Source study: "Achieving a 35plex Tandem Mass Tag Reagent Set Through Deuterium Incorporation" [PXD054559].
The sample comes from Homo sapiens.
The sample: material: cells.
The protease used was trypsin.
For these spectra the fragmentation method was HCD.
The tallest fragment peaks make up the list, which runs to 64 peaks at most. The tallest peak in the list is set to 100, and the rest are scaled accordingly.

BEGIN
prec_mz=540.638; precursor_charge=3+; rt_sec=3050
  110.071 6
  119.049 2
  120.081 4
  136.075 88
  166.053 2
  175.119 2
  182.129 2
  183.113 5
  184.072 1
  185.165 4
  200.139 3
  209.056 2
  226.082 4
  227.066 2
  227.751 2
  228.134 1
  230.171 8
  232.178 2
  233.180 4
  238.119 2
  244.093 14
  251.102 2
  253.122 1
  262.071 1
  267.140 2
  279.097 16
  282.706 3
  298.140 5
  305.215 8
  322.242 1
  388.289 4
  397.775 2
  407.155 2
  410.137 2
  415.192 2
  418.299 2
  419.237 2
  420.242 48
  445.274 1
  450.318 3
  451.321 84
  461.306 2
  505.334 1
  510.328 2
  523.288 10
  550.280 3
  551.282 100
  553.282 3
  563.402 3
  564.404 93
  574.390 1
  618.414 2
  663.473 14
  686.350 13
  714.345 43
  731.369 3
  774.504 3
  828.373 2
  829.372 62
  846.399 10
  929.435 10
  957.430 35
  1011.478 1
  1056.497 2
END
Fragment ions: 451.32 is y1 | 564.40 is y2 | 282.71 is y2++ | 663.47 is y3 | 420.24 is b1 | 551.28 is b2 | 714.35 is b3 | 829.37 is b4 | 957.43 is b5 | 1056.50 is b6 | 774.50 is y4-NH3 | 445.27 is y5-NH3++ | 523.29 is a2 | 686.35 is a3 | 929.44 is a5 | 200.14 is QV-CO internal | 228.13 is QV internal | 244.09 is DQ internal | 251.10 is YD-CO internal | 279.10 is YD internal | 407.16 is YDQ internal | 410.14 is MYD internal | 136.08 is imm Y | 305.22 is whole tag
Peptide call: (tmtpro)-DMYDQVLK(tmtpro) (prob. 0.99)
Modified residues: a TMTpro tag on the N-terminus and a TMTpro tag on K8
Chemical formula: C60[13C]14H120N12[15N]4O21S
Intensity explained: 86%
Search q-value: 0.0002
Observed mass: 1618.892 Da